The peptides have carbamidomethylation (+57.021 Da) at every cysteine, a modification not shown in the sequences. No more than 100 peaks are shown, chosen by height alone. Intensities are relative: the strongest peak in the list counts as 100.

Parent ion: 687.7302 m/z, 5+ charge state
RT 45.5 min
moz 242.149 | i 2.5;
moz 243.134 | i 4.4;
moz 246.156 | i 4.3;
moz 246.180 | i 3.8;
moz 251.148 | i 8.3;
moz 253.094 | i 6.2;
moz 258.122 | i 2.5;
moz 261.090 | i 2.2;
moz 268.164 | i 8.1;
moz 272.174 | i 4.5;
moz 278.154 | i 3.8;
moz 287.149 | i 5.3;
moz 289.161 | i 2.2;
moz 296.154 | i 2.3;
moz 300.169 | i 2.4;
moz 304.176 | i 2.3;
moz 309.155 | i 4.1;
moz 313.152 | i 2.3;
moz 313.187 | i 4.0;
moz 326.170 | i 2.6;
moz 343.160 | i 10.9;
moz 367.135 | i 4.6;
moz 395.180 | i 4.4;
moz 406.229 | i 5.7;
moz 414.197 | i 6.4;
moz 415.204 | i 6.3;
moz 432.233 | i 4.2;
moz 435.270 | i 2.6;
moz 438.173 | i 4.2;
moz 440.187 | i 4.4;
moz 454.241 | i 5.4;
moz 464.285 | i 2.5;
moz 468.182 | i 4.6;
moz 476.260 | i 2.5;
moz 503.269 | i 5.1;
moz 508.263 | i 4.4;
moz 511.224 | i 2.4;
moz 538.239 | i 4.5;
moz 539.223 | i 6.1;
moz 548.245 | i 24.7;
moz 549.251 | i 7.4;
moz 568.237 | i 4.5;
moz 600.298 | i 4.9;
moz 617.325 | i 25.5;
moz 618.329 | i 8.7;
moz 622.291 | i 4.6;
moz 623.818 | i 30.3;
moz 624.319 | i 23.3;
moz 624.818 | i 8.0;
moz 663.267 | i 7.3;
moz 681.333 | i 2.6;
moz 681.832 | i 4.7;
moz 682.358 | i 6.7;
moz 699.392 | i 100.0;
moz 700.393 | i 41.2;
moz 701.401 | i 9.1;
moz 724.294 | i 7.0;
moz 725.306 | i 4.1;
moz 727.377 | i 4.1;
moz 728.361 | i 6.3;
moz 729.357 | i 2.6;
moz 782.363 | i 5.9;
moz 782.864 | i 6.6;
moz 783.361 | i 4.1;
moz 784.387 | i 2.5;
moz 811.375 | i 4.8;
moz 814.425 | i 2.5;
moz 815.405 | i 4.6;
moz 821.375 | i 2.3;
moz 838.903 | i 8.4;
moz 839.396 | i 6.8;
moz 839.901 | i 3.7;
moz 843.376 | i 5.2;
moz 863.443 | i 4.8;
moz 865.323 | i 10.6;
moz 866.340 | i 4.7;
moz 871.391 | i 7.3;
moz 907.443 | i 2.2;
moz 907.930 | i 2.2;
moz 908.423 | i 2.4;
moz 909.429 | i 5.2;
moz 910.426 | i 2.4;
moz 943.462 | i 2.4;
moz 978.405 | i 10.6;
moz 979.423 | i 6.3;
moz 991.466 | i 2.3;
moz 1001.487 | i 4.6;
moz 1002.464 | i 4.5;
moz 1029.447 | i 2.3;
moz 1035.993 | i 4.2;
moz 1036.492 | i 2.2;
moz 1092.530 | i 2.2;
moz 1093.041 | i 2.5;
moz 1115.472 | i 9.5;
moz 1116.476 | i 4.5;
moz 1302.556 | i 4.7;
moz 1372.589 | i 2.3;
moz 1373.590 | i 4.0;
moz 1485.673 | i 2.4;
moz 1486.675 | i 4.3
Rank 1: DVQALWTNDHALAWHLSDDFREDPVAWAR, 0.99
Modified residues: none | Calculated mass: 3433.6228 Da | Explained intensity: 54% | Backbone bonds with an ion: 15 of 28 | From protein: Sushi domain-containing protein 2 (SUSD2, Q9UGT4) | Species: Homo sapiens | Residues the ladder does not order: D1-Q3, L5-A11, A13-W14, S17-D18, F20-R21, P24-V25, A28-R29
Ion assignments:
y6 699.392
y6 iso1 700.393
y10 2+ 623.818
DFRE internal 548.245
y10 2+ iso1 624.319
b3 343.160
y6 iso2 701.401
y14 2+ 838.903
PVA internal 268.164
y10 2+ iso2 624.818
DFRE internal iso1 549.251
y6-NH3 682.358
y13 2+ iso1 782.864
b4 414.197
y13 2+ 782.363
PVAW internal 454.241
y4 503.269
TNDH internal 468.182
NDH internal 367.135
AWH internal 395.180
LAWH internal 508.263
y2 246.156
NDHA internal 438.173
y3 432.233
y17 2+ 1035.993
y13 2+ iso2 783.361
QAL internal 313.187
y11 2+ 681.333
y7 814.425
y18 2+ iso1 1093.041
y8 943.462
y16-H2O 2+ 991.466
y15 2+ 907.443
y17 2+ iso1 1036.492
y18 2+ 1092.530

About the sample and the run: Organism(s): Homo sapiens. The study asks whether protein cargo in exosomes stays ubiquitylated, by profiling the proteome and ubiquitylation sites of human urinary exosomes. Exosome proteins were fractionated and analysed as a total proteome. Ubiquitin-remnant peptides were enriched by immunoprecipitation to map ubiquitylation sites and linkage types. Conditions of this sample: material: urinary exosomes. Proteolysis was carried out with trypsin. Fragmentation type: HCD.